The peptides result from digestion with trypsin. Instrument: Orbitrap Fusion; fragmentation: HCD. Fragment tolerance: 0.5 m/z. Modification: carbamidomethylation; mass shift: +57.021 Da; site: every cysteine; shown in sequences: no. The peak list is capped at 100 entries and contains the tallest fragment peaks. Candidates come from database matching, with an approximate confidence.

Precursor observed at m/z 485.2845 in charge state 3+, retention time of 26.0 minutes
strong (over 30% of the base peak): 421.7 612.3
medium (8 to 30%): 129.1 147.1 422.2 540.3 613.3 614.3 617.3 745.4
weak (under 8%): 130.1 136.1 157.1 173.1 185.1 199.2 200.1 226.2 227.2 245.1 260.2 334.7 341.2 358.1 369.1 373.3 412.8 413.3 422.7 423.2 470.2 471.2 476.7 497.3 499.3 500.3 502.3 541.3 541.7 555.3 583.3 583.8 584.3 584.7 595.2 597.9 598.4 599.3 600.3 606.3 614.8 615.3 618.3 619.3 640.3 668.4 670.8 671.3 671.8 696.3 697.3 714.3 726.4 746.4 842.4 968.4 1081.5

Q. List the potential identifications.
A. ILNRDPKDEILK (confidence 0.99)

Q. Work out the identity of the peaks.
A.
b5	612.3
y7(2+)	421.7
b5 13C	613.3
y1-18	129.1
y5	617.3
y6	745.4
y1	147.1
y11(2+)	670.8
y2	260.2
y5 13C	618.3
y6 13C	746.4
a2	199.2
y8-18(2+)	470.2
y10(2+)	614.8
b4	497.3
b10(2+)	597.9
b3	341.2
y4	502.3
b2	227.2
b5-17	595.2